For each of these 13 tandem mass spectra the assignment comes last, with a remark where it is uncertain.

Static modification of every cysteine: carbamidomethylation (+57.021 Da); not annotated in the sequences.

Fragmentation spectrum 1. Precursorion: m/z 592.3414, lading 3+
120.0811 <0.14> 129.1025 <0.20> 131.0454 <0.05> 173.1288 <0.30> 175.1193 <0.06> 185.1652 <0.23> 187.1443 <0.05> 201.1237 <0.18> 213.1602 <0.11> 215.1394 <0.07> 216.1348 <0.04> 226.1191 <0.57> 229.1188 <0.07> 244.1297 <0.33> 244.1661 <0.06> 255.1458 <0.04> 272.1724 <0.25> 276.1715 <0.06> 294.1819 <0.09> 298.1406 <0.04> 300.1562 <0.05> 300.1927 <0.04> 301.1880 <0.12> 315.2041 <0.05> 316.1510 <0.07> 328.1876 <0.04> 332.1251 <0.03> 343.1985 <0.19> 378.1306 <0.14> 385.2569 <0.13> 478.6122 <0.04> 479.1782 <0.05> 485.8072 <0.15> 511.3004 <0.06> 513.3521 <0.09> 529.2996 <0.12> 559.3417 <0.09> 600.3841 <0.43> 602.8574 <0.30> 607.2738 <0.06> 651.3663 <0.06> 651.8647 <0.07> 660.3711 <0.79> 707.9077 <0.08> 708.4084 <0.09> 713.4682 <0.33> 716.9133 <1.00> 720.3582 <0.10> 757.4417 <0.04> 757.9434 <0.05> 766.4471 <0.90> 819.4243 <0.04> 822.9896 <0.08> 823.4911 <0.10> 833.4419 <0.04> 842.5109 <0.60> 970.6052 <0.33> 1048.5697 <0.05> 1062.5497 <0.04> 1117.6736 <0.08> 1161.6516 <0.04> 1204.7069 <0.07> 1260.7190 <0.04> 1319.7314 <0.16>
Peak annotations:
  120.0811 Imm-F
  173.1288 int IS-CO
  175.1193 y1
  185.1652 int IV-CO
  201.1237 int IS
  213.1602 int IV
  215.1394 a2
  216.1348 int SK
  229.1188 int ID
  255.1458 y2-NH3
  272.1724 y2
  276.1715 int FK
  298.1406 int IDS-H2O
  316.1510 int IDS
  328.1876 int VID
  385.2569 y3
  485.8072 y8^2+
  511.3004 y13^3+
  513.3521 y4
  559.3417 y9^2+
  600.3841 y5
  602.8574 y10^2+
  651.3663 y11-H2O^2+
  651.8647 y11-H2O^2+ iso1
  660.3711 y11^2+
  707.9077 y12-H2O^2+
  708.4084 y12-H2O^2+ iso1
  713.4682 y6
  716.9133 y12^2+
  757.4417 y13-H2O^2+
  757.9434 y13-H2O^2+ iso1
  766.4471 y13^2+
  822.9896 y14^2+
  823.4911 y14^2+ iso1
  842.5109 y7
  970.6052 y8
  1117.6736 y9
  1204.7069 y10
  1319.7314 y11
Peptide call: [Acetyl]-SIVIDSFKEISKIPR at M+1
Chance of being right: 0.99
Lower-ranked matches: n/a
Modified residues: acetylation on the N-terminus

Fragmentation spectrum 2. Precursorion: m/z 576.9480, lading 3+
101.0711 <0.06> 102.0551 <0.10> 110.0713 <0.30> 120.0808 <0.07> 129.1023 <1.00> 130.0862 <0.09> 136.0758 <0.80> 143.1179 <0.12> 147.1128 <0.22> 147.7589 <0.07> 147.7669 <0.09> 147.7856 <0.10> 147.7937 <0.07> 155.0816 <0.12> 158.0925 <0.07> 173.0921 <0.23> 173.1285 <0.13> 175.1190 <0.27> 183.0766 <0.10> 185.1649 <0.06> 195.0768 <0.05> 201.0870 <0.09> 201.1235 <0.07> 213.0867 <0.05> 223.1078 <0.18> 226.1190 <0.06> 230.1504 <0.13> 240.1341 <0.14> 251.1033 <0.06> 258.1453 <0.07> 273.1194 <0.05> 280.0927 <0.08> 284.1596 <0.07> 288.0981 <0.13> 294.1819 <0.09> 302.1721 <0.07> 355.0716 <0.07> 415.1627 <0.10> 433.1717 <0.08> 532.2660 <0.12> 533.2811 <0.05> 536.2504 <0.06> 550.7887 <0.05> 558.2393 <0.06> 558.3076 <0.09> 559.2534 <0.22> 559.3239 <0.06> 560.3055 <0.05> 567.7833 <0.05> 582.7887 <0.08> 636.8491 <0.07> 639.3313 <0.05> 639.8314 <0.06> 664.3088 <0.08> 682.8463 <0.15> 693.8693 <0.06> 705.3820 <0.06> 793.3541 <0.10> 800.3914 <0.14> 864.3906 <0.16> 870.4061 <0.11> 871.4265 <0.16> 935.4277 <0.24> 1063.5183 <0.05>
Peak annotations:
  101.0711 Imm-Q
  102.0551 a1
  129.1023 y1-H2O
  130.0862 y1-NH3
  136.0758 Imm-Y
  147.1128 y1
  173.0921 a2
  183.0766 b2-H2O
  201.0870 b2
  258.1453 y2-NH3
  284.1596 int SLT-H2O
  302.1721 int SLT
  433.1717 b4-H2O
  532.2660 y9^2+
  536.2504 y4
  550.7887 y10-CH4SO^2+
  582.7887 y10^2+
  639.3313 y11^2+
  639.8314 y11^2+ iso1
  664.3088 y5
  682.8463 y12^2+
  793.3541 y6
  800.3914 y7-CH4SO
  864.3906 y7
  871.4265 y8-CH4SO
  935.4277 y8
  1063.5183 y9
Peptide call: EAYSLTKAAEQNM[Oxidation]QK at M+1
Chance of being right: 0.99
Lower-ranked matches: n/a
Modified residues: oxidation on M13

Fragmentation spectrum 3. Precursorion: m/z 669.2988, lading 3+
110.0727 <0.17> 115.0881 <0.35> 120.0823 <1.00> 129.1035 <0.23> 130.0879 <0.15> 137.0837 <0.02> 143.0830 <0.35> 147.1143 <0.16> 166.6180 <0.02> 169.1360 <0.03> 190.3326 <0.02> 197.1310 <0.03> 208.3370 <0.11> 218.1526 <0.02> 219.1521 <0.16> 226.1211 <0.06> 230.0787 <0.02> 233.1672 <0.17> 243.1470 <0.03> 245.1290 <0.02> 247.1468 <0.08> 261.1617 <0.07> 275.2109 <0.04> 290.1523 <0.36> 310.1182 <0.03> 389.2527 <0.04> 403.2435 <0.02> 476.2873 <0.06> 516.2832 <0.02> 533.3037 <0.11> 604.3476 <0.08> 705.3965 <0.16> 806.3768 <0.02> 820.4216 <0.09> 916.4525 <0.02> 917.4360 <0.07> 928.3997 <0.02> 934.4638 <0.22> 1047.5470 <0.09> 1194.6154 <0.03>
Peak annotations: nothing assigned
Peptide call: none found

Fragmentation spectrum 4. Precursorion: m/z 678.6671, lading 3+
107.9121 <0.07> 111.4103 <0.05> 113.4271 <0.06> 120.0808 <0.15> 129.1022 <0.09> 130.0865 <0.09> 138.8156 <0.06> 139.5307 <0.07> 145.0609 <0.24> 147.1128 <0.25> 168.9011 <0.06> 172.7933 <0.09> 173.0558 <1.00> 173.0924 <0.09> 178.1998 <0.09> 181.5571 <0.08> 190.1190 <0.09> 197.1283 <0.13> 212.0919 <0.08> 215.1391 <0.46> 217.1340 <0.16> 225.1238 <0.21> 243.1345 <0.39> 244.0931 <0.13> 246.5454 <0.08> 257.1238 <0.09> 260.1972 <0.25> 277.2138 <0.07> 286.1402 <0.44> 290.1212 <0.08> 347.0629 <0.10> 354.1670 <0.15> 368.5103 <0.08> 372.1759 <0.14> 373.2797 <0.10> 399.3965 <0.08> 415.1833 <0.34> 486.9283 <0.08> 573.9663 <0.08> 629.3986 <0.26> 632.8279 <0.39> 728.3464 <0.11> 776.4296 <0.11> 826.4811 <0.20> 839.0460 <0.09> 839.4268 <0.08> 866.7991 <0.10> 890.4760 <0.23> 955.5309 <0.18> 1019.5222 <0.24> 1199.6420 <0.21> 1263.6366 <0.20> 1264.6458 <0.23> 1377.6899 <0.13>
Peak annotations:
  120.0808 Imm-F
  129.1022 y1-H2O
  130.0865 y1-NH3
  147.1128 y1
  257.1238 int GAQ
  260.1972 y2
  354.1670 int ELE-H2O
  372.1759 int ELE
  373.2797 y3
  629.3986 y6
  776.4296 y7
  826.4811 y8-CH4SO
  890.4760 y8
  955.5309 y9-CH4SO
  1019.5222 y9
  1199.6420 y11-CH4SO
  1263.6366 y11
  1264.6458 y11 iso1
  1377.6899 y12
Peptide call: [Acetyl]-EIELENPFENM[Oxidation]GAQLLK at M+1
Chance of being right: 0.90
Lower-ranked matches: [Acetyl]-EIELEN[Deamidated]PFENM[Oxidation]GAQLLK (0.10)
Either deamidation, or the instrument picked a heavier isotope.
Modified residues: acetylation on the N-terminus and oxidation on M11

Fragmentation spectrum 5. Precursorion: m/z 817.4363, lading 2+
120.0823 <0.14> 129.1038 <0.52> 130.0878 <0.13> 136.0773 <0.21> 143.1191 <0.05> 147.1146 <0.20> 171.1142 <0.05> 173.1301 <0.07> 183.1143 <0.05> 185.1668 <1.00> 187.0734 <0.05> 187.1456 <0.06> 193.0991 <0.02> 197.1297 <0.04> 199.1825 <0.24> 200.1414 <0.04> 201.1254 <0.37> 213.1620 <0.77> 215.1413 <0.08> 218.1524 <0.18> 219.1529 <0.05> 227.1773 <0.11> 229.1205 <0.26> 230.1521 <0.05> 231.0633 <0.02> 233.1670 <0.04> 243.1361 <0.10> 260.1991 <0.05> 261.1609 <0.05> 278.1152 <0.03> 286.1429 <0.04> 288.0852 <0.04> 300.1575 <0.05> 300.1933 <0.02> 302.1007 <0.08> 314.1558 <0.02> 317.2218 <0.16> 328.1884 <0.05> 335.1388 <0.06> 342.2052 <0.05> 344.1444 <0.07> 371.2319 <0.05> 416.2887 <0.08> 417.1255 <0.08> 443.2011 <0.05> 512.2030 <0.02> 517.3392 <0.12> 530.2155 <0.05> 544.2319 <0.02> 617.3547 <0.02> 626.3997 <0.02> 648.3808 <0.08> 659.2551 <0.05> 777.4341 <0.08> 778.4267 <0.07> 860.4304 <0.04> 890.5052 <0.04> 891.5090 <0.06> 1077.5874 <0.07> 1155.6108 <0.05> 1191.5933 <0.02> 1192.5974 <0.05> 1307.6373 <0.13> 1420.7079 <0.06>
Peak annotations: nothing assigned
Peptide call: unidentified

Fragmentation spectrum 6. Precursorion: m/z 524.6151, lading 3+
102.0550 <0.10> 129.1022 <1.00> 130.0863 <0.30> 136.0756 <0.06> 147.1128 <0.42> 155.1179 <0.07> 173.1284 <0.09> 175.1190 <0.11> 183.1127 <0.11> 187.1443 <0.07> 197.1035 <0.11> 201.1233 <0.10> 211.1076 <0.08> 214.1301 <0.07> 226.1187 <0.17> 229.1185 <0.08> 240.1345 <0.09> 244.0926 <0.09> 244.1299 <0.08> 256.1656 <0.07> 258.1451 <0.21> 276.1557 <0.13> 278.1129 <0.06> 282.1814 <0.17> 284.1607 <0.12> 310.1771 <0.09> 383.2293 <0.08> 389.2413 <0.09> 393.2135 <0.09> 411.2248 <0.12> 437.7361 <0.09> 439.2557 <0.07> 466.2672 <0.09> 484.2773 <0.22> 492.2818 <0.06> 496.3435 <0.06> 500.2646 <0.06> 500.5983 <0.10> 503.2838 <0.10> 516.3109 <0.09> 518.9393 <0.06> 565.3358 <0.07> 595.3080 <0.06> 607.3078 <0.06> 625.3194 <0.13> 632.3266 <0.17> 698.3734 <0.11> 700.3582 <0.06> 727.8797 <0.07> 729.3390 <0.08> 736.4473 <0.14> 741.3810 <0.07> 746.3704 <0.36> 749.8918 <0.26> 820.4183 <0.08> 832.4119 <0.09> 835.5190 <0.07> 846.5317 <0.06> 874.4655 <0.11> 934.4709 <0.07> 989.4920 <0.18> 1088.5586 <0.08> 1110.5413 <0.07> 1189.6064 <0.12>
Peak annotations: nothing assigned
Peptide call: unassigned

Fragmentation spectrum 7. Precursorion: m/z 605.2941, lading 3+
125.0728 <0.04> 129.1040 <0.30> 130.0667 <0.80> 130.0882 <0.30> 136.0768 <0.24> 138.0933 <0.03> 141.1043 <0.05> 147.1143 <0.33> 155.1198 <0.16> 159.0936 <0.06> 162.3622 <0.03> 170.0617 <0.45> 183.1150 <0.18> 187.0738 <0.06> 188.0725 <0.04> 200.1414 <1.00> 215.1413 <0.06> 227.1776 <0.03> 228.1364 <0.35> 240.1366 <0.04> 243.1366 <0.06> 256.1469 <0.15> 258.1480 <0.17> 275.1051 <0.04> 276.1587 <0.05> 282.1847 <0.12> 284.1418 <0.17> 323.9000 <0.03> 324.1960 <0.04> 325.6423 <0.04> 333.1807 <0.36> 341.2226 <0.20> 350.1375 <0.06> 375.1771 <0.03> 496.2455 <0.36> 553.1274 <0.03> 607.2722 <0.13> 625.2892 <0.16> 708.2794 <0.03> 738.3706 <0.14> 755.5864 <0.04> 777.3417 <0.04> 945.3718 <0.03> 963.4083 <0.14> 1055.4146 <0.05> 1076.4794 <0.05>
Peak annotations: nothing assigned
Peptide call: no confident match

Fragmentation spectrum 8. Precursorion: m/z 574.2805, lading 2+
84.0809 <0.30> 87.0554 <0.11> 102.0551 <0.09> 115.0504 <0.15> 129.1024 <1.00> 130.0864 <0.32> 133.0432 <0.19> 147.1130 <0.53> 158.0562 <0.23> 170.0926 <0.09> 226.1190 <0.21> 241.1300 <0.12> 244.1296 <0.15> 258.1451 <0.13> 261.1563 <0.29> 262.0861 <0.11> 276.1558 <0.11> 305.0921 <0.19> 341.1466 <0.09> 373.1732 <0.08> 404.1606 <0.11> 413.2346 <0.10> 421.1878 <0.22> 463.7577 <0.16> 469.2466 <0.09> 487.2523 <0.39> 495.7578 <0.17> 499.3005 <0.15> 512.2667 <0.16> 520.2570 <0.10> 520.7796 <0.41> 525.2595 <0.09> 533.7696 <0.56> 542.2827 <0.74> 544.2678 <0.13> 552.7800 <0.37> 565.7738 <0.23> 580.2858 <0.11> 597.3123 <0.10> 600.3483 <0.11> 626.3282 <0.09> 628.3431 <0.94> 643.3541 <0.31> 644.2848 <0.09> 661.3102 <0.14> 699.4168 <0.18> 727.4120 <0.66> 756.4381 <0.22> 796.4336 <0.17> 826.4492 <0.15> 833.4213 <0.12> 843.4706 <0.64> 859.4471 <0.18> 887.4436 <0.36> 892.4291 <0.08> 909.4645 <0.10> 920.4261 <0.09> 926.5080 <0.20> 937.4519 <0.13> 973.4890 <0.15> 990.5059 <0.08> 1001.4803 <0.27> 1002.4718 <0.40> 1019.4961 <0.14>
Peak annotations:
  84.0809 Imm-K-NH3
  87.0554 Imm-N
  102.0551 Imm-E
  129.1024 y1-H2O
  130.0864 y1-NH3
  147.1130 y1
  244.1296 y4^2+
  258.1451 y2-H2O
  276.1558 y2
  341.1466 int PNE
  373.1732 y3-NH3
  413.2346 y7-H2O^2+
  463.7577 y8-CH4SO^2+
  469.2466 y4-H2O
  487.2523 y4
  495.7578 y8^2+
  542.2827 prec-CH4SO^2+
  626.3282 y5-NH3
  643.3541 y5
  756.4381 y6
  826.4492 y7-NH3
  843.4706 y7
  926.5080 y8-CH4SO
  937.4519 b8-CH4SO
  990.5059 y8
Peptide call: [Acetyl]-N[Deamidated]M[Oxidation]SLRPNEK
Chance of being right: 0.75
Lower-ranked matches: [Acetyl]-NM[Oxidation]SLRPNEK at M+1 (0.15)
Either deamidation, or the instrument picked a heavier isotope.

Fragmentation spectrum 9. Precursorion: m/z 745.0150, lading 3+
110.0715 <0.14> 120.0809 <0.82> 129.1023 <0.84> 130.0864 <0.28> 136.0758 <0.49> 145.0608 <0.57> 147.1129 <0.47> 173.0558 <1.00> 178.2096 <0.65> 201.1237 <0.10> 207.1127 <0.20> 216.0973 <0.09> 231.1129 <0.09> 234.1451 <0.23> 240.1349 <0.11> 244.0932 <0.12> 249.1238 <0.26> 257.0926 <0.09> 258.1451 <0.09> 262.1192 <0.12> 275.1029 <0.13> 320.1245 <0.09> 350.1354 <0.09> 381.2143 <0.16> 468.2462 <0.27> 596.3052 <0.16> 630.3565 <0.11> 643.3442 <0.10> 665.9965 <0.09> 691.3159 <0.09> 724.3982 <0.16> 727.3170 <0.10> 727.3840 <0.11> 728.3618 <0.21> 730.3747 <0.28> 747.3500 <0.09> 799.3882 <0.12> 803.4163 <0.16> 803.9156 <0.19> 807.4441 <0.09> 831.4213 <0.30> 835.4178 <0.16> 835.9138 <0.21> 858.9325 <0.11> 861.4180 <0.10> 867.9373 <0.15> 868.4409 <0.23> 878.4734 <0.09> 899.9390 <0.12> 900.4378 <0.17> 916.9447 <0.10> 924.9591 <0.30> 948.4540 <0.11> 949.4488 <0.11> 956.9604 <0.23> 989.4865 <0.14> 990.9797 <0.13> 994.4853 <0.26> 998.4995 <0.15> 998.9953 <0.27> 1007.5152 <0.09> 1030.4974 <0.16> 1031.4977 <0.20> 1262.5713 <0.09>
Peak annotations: nothing assigned
Peptide call: unknown

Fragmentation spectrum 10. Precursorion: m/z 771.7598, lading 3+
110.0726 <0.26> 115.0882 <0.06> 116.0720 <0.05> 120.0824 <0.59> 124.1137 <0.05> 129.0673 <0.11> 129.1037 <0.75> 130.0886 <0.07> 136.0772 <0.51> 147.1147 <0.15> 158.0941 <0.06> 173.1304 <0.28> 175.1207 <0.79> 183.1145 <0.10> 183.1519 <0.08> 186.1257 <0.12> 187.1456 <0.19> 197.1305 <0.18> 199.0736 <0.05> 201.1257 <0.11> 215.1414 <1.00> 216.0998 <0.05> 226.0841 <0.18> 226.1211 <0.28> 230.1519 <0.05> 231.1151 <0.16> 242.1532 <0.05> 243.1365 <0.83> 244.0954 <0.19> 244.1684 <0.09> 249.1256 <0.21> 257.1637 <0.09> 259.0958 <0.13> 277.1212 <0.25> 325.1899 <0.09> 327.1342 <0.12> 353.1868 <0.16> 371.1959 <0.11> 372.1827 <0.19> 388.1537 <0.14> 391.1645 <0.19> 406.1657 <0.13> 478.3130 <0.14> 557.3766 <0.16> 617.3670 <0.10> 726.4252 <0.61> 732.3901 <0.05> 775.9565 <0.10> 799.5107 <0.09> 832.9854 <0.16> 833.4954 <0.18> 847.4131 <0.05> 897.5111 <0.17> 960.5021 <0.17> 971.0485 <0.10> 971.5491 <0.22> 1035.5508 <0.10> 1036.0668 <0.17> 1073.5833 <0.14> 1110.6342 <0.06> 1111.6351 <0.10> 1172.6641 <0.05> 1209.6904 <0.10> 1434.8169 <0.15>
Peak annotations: nothing assigned
Peptide call: no reliable match

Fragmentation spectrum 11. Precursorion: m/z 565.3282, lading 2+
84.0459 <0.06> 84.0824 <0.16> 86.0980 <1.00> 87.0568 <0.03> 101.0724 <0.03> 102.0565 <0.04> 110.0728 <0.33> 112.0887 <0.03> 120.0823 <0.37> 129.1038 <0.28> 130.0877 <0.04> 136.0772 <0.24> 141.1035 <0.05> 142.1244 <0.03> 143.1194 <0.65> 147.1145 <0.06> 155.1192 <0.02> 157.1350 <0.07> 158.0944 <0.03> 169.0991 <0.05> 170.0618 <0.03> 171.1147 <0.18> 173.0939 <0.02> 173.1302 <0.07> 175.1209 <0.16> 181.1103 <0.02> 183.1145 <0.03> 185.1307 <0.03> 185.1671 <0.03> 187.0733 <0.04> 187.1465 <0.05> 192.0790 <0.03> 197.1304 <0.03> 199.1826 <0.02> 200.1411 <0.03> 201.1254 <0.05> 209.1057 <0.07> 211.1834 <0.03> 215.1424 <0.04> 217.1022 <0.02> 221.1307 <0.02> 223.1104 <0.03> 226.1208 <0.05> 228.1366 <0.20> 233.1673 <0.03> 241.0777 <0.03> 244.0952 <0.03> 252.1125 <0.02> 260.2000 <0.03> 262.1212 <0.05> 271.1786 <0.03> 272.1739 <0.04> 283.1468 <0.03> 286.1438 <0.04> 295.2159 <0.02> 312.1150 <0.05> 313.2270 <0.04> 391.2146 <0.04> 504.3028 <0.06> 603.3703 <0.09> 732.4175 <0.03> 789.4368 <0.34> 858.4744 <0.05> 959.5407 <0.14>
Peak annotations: nothing assigned
Peptide call: not identified

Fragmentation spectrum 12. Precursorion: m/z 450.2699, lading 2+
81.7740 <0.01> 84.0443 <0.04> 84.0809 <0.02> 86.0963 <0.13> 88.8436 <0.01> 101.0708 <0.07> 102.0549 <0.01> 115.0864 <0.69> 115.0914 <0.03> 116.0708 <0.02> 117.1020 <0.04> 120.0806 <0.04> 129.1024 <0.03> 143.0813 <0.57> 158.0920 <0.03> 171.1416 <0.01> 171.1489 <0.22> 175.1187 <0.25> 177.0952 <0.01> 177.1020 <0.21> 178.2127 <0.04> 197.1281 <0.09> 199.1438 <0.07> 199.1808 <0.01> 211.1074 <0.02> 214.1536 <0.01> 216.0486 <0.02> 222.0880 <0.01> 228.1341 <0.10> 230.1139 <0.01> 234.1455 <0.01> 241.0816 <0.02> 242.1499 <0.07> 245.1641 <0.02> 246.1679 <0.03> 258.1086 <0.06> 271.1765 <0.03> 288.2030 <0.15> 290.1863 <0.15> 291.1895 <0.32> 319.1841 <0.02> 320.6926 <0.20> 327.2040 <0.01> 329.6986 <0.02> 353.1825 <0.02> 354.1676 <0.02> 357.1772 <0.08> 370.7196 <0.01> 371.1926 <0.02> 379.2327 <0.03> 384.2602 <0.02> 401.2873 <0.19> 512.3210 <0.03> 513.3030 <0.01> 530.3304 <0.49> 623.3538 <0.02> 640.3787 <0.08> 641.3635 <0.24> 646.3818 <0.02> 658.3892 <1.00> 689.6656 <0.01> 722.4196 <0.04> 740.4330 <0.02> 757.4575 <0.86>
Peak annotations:
  84.0443 Imm-E-H2O
  86.0963 Imm-L/I
  101.0708 Imm-Q
  102.0549 Imm-E
  158.0920 y1-NH3
  175.1187 y1
  228.1341 int VQ
  230.1139 int QE-CO
  258.1086 int QE
  271.1765 y2-NH3
  288.2030 y2
  320.6926 y5-H2O^2+
  329.6986 y5^2+
  353.1825 int QEI-H2O
  357.1772 int VQE
  370.7196 y6-NH3^2+
  371.1926 int QEI
  379.2327 y6^2+
  384.2602 y3-NH3
  401.2873 y3
  512.3210 y4-H2O
  513.3030 y4-NH3
  530.3304 y4
  640.3787 y5-H2O
  641.3635 y5-NH3
  658.3892 y5
  740.4330 y6-NH3
  757.4575 y6
Peptide call: [Acetyl]-VVQEILR at M+1
Chance of being right: 0.90
Lower-ranked matches: n/a
Modified residues: acetylation on the N-terminus

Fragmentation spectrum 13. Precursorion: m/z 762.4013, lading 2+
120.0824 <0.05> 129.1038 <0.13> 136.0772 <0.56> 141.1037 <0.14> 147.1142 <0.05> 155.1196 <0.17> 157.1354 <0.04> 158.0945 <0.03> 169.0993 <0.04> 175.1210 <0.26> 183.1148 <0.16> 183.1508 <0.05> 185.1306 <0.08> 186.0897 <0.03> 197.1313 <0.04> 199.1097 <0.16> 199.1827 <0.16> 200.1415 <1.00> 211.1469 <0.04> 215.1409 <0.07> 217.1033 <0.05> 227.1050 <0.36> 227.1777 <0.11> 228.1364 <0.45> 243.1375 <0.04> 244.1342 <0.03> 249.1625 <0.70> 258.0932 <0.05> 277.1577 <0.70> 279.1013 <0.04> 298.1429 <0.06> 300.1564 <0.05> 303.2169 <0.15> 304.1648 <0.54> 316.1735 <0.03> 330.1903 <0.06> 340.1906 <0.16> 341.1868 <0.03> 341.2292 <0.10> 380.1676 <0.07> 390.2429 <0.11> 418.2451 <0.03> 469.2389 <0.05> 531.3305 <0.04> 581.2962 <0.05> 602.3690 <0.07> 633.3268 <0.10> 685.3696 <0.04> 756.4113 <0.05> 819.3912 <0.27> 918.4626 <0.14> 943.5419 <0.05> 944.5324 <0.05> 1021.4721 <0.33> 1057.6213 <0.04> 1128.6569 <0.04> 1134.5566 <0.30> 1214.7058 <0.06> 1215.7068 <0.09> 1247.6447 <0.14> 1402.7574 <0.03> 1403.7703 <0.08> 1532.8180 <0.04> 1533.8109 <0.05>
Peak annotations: nothing assigned
Peptide call: unidentified

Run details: The analysed material came from Borreliella burgdorferi. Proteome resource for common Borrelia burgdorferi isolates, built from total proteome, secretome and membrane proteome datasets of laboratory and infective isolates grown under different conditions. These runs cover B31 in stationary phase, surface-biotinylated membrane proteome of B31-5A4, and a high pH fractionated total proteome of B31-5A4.